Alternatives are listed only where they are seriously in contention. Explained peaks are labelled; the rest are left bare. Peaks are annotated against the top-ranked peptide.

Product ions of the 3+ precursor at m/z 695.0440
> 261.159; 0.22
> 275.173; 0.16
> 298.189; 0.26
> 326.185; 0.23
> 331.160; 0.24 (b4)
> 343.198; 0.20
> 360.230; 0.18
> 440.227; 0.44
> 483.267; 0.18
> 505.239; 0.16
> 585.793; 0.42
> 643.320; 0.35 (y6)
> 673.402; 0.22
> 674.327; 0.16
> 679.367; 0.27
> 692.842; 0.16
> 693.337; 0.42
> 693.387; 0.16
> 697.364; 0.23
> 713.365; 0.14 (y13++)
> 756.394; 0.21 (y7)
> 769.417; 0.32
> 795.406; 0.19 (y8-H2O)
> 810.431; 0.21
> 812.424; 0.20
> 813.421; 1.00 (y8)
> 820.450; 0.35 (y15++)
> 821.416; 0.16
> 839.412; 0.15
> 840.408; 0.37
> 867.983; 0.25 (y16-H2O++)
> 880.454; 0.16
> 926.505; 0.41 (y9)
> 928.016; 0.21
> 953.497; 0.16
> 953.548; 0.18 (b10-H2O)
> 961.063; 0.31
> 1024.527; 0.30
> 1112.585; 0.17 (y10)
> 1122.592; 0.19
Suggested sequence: ASATLTLAELWLGLGSNHTK (0.90)
Modified residues: none; Chemical formula: C93H151N25O29; Theoretical neutral mass: 2082.1110 Da; Precursor error: -0.4 ppm; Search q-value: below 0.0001; Residues the ladder does not order: A1-T4, T6-L7, A8-L10, G15-K20

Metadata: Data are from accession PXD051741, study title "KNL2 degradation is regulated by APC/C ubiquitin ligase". Species of origin: Arabidopsis thaliana. Experimental condition: extract: IgG bead affinity purification, in-gel tryptic digest. Protease for the digest: trypsin. The instrument was maXis.